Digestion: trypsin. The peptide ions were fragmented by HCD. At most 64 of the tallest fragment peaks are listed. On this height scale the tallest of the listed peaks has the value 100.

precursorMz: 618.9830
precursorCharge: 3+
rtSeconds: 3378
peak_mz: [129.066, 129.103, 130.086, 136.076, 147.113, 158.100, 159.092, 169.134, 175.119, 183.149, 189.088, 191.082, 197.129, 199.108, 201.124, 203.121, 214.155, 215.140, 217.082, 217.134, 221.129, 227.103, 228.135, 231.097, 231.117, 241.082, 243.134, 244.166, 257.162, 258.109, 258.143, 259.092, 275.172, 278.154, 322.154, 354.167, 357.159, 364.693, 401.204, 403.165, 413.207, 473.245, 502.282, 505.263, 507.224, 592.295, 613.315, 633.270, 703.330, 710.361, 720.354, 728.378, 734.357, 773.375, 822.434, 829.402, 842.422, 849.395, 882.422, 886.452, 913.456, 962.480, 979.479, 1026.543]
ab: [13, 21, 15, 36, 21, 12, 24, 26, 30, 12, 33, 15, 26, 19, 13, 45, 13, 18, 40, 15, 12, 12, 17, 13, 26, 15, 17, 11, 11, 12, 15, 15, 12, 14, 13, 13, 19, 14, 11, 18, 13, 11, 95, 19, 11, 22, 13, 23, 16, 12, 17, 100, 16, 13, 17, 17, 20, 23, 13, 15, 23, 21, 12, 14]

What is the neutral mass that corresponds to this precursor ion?
The expression (m/z − 1.00728) × 3 evaluates to 1853.927 Da.

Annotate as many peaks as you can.
- y1, 175.119
- b2, 231.117
- y4-NH3 2+, 243.134
- y2-NH3, 257.162
- C[Carbamidomethyl]PV internal, 357.159
- y6 2+, 364.693
- LEC[Carbamidomethyl] internal, 403.165
- b4, 473.245
- y4, 502.282
- y9-NH3 2+, 505.263
- b5, 633.270
- y6-H2O, 710.361
- y6, 728.378
- b7, 829.402
- y7, 842.422
- y8, 913.456
- y9, 1026.543

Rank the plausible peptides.
MVLEC[Carbamidomethyl]PVLANPEPMVR, very strong, 99%

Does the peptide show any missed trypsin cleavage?
None present.

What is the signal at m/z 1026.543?
The peak at m/z 1026.543 is assigned to y9, which represents the last 9 residues (LANPEPMVR), charge 1+.

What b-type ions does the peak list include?
b2, b4, b5 and b7.

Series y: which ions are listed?
y1, y4, y6, y7, y8 and y9.